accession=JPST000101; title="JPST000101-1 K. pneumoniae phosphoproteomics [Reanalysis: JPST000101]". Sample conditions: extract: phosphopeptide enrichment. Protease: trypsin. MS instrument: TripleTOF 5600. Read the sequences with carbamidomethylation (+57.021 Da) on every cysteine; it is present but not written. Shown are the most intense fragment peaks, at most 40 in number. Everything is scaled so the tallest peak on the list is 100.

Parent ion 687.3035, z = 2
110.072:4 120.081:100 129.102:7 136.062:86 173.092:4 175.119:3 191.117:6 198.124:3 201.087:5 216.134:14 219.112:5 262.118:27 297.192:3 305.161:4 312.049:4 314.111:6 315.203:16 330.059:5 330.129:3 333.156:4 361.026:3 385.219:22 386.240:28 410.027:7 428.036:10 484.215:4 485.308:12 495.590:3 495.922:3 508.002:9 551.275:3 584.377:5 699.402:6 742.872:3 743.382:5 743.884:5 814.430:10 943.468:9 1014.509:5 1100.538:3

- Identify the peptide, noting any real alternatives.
  GGFAEDDVVAVS[Phospho]K [0.99]

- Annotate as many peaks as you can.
  y2 (314.111) | y4 (484.215) | b3 (262.118) | b4 (333.156) | y1-18 (129.102) | y2-98 (216.134) | y3-98 (315.203) | y4-98 (386.240) | y5-98 (485.308) | y6-98 (584.377) | y7-98 (699.402) | y8-98 (814.430) | y9-98 (943.468) | y10-98 (1014.509) | a4 (305.161) | internal AE-28 (173.092) | internal FA-28 (191.117) | internal AE (201.087) | internal FA (219.112) | internal DDV (330.129) | immonium F (120.081)